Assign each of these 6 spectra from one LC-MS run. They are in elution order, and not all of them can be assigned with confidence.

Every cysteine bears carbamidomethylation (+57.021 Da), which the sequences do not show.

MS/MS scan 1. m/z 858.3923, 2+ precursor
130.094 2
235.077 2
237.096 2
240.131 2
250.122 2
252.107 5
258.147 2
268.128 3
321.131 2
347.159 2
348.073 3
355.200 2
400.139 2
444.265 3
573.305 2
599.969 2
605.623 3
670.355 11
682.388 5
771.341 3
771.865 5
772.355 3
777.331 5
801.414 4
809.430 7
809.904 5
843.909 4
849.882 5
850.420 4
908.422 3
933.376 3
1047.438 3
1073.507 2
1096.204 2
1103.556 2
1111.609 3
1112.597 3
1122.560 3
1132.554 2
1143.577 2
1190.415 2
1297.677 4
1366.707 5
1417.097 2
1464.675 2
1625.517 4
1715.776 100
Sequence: NHS(+79.97)GELSGALPEPATR
Estimated probability: 90%
Alternatives: none in contention
Annotation: 252.107 -> b2, 321.131 -> b3-H3PO4, 444.265 -> y4, 573.305 -> y5, 670.355 -> y6, 771.341 -> b15++, 849.882 -> precursor-NH3++, 1111.609 -> y11, 1297.677 -> y13, 1366.707 -> y14-H3PO4, 1464.675 -> y14, 1715.776 -> precursor

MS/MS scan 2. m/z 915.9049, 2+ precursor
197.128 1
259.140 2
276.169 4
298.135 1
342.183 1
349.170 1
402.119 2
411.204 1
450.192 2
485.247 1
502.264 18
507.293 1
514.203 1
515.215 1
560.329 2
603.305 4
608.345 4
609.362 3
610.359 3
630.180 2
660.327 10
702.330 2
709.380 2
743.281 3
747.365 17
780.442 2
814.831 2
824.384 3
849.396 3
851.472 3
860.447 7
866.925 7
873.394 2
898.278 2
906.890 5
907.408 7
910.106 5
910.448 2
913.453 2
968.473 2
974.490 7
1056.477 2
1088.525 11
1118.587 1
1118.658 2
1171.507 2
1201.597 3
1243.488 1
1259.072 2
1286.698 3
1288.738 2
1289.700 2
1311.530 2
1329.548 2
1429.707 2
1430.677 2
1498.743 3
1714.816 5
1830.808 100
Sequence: FSS(+79.97)GGNLNNLSGTPETR
Estimated probability: 55%
Alternatives: FS(+79.97)SGGNLNNLSGTPETR 40%
The fragments leave the site open.
Annotation (first sequence): 259.140 -> y2-NH3, 276.169 -> y2, 502.264 -> y4, 603.305 -> y5, 630.180 -> b6, 660.327 -> y6, 743.281 -> b7, 747.365 -> y7, 860.447 -> y8, 866.925 -> precursor-H3PO4++, 873.394 -> b9-H3PO4, 906.890 -> precursor-H2O++, 907.408 -> precursor-NH3++, 974.490 -> y9, 1088.525 -> y10, 1201.597 -> y11, 1311.530 -> b13-H2O, 1329.548 -> b13, 1429.707 -> y14, 1498.743 -> y15-H3PO4, 1830.808 -> precursor

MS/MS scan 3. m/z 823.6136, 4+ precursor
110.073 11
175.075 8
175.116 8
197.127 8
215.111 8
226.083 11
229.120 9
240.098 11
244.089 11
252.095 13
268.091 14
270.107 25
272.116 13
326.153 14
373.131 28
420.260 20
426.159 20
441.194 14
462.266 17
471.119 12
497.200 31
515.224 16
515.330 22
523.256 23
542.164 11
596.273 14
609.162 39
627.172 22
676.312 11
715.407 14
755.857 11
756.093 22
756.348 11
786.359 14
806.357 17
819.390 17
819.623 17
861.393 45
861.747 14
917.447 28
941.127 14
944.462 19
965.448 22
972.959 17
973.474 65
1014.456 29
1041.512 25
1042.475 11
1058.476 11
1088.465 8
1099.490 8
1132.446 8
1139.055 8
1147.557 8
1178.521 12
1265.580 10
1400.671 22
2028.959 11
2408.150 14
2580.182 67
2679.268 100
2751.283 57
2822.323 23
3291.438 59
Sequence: SSS(+79.97)EAAVGDNPDHGMISRPSQDEEAEAIVGR
Estimated probability: 65%
Alternatives: S(+79.97)SSEAAVGDNPDHGMISRPSQDEEAEAIVGR 15%; SS(+79.97)SEAAVGDNPDHGMISRPSQDEEAEAIVGR 10%
The fragments leave the site open.
Annotation (first sequence): 110.073 -> imm H, 175.075 -> b2, 175.116 -> y1, 215.111 -> y2-NH3, 244.089 -> b3-H3PO4, 373.131 -> b4-H3PO4, 471.119 -> b4, 515.330 -> y5, 715.407 -> y7, 917.447 -> y26+++, 941.127 -> y27+++, 944.462 -> y17++, 972.959 -> y18++, 1041.512 -> y19++, 1139.055 -> y21-NH3++, 1147.557 -> y21++, 1400.671 -> y13, 2408.150 -> y22, 2580.182 -> y24, 2679.268 -> y25, 3291.438 -> precursor

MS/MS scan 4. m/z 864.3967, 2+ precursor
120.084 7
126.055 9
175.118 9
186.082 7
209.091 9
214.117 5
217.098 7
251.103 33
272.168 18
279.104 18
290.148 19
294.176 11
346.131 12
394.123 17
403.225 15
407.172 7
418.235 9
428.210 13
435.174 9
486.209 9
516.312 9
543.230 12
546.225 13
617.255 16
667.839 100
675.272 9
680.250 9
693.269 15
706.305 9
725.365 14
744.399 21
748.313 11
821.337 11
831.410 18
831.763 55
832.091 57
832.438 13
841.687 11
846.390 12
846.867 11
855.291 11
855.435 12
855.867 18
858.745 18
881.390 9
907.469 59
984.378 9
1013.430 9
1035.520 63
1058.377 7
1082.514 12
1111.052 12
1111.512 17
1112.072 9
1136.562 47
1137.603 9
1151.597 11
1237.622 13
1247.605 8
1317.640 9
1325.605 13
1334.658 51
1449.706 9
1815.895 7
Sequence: DYDPTTQYNNLLDR
Estimated probability: 99%
Alternatives: none in contention
Annotation: 175.118 -> y1, 251.103 -> a2, 290.148 -> y2, 394.123 -> b3, 403.225 -> y3, 516.312 -> y4, 667.839 -> y11++, 675.272 -> b6-H2O, 693.269 -> b6, 725.365 -> y12++, 744.399 -> y6, 821.337 -> b7, 855.867 -> precursor-NH3++, 907.469 -> y7, 984.378 -> b8, 1035.520 -> y8, 1136.562 -> y9, 1237.622 -> y10, 1317.640 -> y11-NH3, 1334.658 -> y11, 1449.706 -> y12

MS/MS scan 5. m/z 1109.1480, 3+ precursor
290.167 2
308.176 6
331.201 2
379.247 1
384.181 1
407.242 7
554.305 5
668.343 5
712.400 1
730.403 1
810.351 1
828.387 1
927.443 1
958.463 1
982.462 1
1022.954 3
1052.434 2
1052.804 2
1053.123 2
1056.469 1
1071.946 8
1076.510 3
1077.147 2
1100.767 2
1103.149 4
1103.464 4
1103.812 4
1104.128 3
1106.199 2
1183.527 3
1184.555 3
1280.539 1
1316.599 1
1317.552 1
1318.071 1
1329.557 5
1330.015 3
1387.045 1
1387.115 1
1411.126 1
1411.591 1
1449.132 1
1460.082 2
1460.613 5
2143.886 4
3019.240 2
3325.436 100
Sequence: AVHVFNPESSDPSSSNQQNEDEVSSRS(+79.97)PSK
Estimated probability: 65%
Alternatives: AVHVFNPESSDPSSSNQQNEDEVSS(+79.97)RSPSK 10%; AVHVFNPESSDPSSSNQQNEDEVS(+79.97)SRSPSK 10%
The fragments leave the site open.
Annotation (first sequence): 290.167 -> b3-H2O, 308.176 -> b3, 331.201 -> y3, 379.247 -> a4, 407.242 -> b4, 554.305 -> b5, 668.343 -> b6, 810.351 -> y7-H2O, 927.443 -> y8, 1022.954 -> y19-H3PO4++, 1056.469 -> y9, 1071.946 -> y19++, 1103.149 -> precursor-H2O+++, 1103.464 -> precursor-NH3+++, 1183.527 -> b11, 1280.539 -> y24-H3PO4++, 1316.599 -> y12-H3PO4, 1329.557 -> y24++, 1411.126 -> y26-H3PO4++, 1449.132 -> b27-H3PO4++, 1460.082 -> y26++

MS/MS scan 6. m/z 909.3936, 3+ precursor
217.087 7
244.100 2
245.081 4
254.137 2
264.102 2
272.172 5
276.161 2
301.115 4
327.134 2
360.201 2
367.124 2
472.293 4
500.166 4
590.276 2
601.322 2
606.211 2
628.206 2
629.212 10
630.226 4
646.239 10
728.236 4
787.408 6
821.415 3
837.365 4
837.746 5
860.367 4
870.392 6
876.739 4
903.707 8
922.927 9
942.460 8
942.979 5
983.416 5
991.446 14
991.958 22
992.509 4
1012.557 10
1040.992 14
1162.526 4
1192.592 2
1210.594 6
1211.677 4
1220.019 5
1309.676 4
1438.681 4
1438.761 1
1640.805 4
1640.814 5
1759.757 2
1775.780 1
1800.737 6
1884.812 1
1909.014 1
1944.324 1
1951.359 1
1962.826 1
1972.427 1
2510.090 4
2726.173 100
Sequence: SEADNEVNETTEVES(+79.97)PKGEEISPR
Estimated probability: 99%
Alternatives: none in contention
Annotation: 217.087 -> b2, 272.172 -> y2, 301.115 -> internal ADN, 472.293 -> y4, 500.166 -> b5-NH3, 590.276 -> y10++, 601.322 -> y5, 629.212 -> b6-NH3, 646.239 -> b6, 787.408 -> y7, 876.739 -> precursor-H3PO4+++, 903.707 -> precursor-NH3+++, 942.460 -> y17-H3PO4++, 991.446 -> y17++, 1012.557 -> y9, 1040.992 -> y18++, 1162.526 -> y20++, 1210.594 -> y11-H3PO4, 1220.019 -> y21++, 1309.676 -> y12-H3PO4, 1640.814 -> y15-H3PO4, 2510.090 -> y22, 2726.173 -> precursor

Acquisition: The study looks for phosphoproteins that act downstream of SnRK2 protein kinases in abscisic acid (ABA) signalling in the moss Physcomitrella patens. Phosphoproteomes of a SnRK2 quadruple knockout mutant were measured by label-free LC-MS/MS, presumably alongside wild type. The sample: organism: Physcomitrella patens. Digestion: trypsin. The mass spectrometer was TripleTOF 5600.